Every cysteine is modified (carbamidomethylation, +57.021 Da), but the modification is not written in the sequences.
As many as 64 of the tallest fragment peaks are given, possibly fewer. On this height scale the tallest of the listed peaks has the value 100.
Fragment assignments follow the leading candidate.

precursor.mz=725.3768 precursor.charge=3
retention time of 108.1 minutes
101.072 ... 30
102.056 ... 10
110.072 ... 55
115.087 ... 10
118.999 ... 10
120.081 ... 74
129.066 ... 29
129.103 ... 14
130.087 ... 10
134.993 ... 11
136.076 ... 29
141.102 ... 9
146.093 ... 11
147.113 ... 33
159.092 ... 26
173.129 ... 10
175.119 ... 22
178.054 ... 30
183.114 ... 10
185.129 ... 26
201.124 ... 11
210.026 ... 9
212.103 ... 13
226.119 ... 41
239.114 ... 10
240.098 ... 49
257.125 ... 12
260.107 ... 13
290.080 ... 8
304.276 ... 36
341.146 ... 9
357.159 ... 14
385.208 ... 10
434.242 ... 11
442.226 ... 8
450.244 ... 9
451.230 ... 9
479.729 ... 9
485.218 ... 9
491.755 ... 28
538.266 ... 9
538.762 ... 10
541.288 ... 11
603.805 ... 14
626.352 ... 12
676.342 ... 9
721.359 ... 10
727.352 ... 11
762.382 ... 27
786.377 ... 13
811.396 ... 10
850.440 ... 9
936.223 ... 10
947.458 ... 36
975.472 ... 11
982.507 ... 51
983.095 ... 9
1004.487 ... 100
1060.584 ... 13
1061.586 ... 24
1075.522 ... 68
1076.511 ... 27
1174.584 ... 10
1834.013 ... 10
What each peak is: {"y(1)": 147.113, "y(4)": 434.242, "y(7)": 762.382, "y(9)": 947.458, "y(10)": 1004.487, "y(11)": 1075.522, "y(11) 2+": 538.266, "y(12)": 1174.584, "b(2)": 185.129, "b(4)": 385.208, "b(6)": 626.352, "b(7)": 786.377, "y(1)-H2O": 129.103, "y(1)-NH3": 130.087, "b(9)-H2O": 982.507, "immonium Q": 101.072, "immonium E": 102.056, "y(11) 2+ isotope": 538.762}
Candidate sequences:
* IAAELQCLTVAGGQDNVMGVK (prob. 90%)
Mods: only the fixed ones
Precursor mass error: +9.9 ppm
Explained intensity: 37%
Species: Homo sapiens

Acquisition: The sample material stems from Homo sapiens. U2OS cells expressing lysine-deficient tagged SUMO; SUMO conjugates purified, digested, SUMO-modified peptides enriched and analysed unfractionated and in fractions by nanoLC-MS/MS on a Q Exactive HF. Conditions of this sample: strain: U2OS; material: cells; method: Q Exactive HF. Enzyme used for proteolysis: trypsin. Fragmented using HCD.